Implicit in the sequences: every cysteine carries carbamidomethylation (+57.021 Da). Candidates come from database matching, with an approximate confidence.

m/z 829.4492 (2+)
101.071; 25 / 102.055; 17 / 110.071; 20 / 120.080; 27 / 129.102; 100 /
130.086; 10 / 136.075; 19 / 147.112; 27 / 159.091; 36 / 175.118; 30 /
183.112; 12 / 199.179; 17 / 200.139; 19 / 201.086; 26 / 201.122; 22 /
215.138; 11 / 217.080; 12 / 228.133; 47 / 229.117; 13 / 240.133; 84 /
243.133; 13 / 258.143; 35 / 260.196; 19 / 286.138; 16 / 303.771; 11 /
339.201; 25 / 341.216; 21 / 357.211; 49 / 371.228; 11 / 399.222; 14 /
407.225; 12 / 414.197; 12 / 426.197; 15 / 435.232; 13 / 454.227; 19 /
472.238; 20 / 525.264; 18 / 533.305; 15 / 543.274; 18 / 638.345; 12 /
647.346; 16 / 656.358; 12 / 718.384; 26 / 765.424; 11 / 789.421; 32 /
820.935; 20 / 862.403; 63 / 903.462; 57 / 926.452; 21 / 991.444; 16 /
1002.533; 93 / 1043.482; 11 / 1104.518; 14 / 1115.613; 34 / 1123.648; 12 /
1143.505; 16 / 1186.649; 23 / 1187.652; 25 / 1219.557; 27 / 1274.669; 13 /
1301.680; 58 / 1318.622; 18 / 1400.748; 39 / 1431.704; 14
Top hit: EKVDAIVNAANSWLK (prob. 99%)
Mods: none; Formula: C74H120N20O23; Share of listed intensity explained: 61%; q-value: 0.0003; Source protein: Uncharacterized protein LOC116306030 (LOC116306030, A0A6P8IXT6); Protein positions: 67-81; Measured neutral mass: 1656.884 Da
Peak assignments: y1-H2O 129.10, y9 1002.53, b2-H2O 240.13, y12 1301.68, y8 903.46, b3 357.21, y13 1400.75, immonium W 159.09, b2 258.14, y10 1115.61, y7 789.42, y1 147.11, y6 718.38, b3-H2O 339.20, y11 13C 1187.65, y11 1186.65, b4 472.24, precursor-NH3^2 820.94, y2 260.20, b4-H2O 454.23, b5-H2O 525.26, b5 543.27, a1 102.06, int(VDA) 286.14, y5 647.35, y4 533.31, int(VDAI) 399.22, b8^2 435.23, b6 656.36, b6-H2O 638.35, y1-NH3 130.09

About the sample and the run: Species sampled: Actinia fragacea. Sample conditions: extract: SDT buffer protein extract, trypsin digest. The sample was digested using trypsin. Data acquired on Q Exactive HF.